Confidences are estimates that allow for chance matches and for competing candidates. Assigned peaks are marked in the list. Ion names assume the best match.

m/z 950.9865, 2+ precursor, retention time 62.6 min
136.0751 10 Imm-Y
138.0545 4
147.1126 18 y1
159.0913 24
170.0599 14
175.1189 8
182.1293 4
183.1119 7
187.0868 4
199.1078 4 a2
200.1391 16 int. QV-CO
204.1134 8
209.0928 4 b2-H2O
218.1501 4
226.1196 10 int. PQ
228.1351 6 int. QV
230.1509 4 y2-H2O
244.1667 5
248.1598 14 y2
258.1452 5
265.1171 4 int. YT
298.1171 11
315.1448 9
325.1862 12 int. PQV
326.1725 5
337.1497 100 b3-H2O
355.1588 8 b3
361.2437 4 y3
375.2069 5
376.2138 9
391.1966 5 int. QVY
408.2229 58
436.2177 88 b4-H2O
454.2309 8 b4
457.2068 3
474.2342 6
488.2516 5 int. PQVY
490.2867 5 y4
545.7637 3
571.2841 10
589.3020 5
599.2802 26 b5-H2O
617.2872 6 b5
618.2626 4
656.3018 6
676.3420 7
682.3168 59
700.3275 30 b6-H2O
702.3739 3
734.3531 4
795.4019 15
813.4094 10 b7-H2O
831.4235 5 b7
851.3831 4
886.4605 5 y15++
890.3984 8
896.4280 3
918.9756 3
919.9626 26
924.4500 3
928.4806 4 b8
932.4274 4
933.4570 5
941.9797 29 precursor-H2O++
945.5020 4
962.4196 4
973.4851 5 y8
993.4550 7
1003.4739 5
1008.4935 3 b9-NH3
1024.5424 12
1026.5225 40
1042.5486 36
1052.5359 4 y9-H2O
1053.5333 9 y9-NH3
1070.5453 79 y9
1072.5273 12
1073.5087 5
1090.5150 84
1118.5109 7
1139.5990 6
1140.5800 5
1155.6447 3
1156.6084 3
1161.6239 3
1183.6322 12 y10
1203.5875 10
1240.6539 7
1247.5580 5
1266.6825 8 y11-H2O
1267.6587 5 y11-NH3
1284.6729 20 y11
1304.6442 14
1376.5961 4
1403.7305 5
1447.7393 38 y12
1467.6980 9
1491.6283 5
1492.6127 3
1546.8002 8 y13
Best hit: EPQVYTLPPS[Formyl]RDELTK
How sure: 0.85
Mods: formylation on S10
Chemical formula: C84H133N21O29
Matched intensity: 49%
Order not shown by the fragments: P2-Q3, P9-D12

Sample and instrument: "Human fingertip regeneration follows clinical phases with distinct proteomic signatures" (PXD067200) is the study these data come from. Derived from Homo sapiens. The peptides come from proteins digested with trypsin. Mass spectrometer used: Q Exactive HF.